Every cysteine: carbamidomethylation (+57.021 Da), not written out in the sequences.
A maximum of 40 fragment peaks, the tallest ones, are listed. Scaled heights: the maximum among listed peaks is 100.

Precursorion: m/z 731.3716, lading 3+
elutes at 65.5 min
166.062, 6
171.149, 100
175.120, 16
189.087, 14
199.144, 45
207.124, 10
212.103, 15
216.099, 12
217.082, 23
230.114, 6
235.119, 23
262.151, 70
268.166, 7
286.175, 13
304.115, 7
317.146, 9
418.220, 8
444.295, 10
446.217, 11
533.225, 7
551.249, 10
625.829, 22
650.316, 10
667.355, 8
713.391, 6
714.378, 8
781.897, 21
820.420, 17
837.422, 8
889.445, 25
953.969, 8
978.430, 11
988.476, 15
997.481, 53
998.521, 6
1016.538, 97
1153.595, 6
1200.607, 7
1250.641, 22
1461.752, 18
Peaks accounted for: 171.15 -> a2; 175.12 -> y1; 189.09 -> internal-SE-CO; 199.14 -> b2; 207.12 -> internal-PH-CO; 212.10 -> internal-PN; 216.10 -> internal-SQ; 217.08 -> internal-SE; 230.11 -> internal-QT; 235.12 -> internal-PH; 262.15 -> y2; 268.17 -> b3-H2O; 286.18 -> b3; 304.12 -> internal-SES; 317.15 -> y6-NH3(2+); 446.22 -> internal-PNPH; 533.23 -> y5-H2O; 551.25 -> y5; 625.83 -> y12(2+); 650.32 -> y6; 781.90 -> y15(2+); 820.42 -> y8; 837.42 -> y16-NH3(2+); 889.45 -> y17(2+); 953.97 -> y18(2+); 988.48 -> y19-H2O(2+); 997.48 -> y19(2+); 998.52 -> y10-H2O; 1016.54 -> y10; 1153.60 -> y11; 1250.64 -> y12; 1461.75 -> y14
Matches: {"VVSESQTPNPHPVGIVSSDSR": "99%"}
Modifications: none
Elemental formula: C92H150N28O34
Precursor mass error: +2.8 ppm
Share of listed intensity explained: 92%
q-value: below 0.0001
Protein: Choline/carnitine acyltransferase domain-containing protein (B0395.3, Q17499)
Organism: Caenorhabditis elegans
Measured neutral mass: 2191.093 Da
Residues whose order the peaks leave open: S5-Q6, P8-N9, P12-V13, G14-I15, S17-D19

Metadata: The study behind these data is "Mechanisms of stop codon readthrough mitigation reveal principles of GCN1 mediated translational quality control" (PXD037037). Organisms in this study: Caenorhabditis elegans and Homo sapiens. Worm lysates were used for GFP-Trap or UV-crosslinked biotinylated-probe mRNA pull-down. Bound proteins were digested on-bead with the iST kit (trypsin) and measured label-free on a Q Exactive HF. Digested with trypsin. The peptide ions were fragmented by HCD; the mass spectrometer was Q Exactive HF.